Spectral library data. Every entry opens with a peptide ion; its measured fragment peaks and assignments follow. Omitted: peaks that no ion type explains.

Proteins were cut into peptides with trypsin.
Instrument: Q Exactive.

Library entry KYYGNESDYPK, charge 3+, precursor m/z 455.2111
101.108 6 a1
102.055 25 imm(E)
129.103 64 y1-H2O
130.086 16 y1-NH3
136.076 80 imm(Y)
147.113 27 y1
221.093 4 internal-YG
226.083 2 internal-NE-H2O
226.155 18 y2-H2O
227.140 3 y2-NH3
233.129 3 internal-YP-CO
244.094 4 internal-NE
244.166 100 y2
261.123 2 internal-YP
264.171 1 a2
274.155 5 b2-H2O
275.140 4 b2-NH3
292.165 7 b2
299.139 12 internal-YY-CO
327.134 3 internal-YY
335.136 3 internal-YGN
384.155 1 internal-YYG
407.229 30 y3
427.234 3 a3
437.219 8 b3-H2O
446.201 2 y8-H2O++
464.177 1 internal-YGNE
484.255 1 a4
504.247 3 y4-H2O
512.251 11 b4
522.257 31 y4
609.288 32 y5
626.299 10 b5
720.318 3 y6-H2O
755.337 2 b6
940.363 2 b8-NH3
Certainty: 0.99

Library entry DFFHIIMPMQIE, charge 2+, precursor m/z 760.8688
110.071 20 imm(H)
120.081 21 imm(F)
148.060 26 y1
201.105 7 internal-MP-CO
229.101 6 internal-MP
261.144 9 y2
263.104 5 b2
357.158 33 internal-PMQ
519.236 8 a4
547.230 82 b4
617.293 5 y5
632.319 11 a5
660.314 100 b5
773.399 90 b6
904.436 63 b7
Certainty: 0.99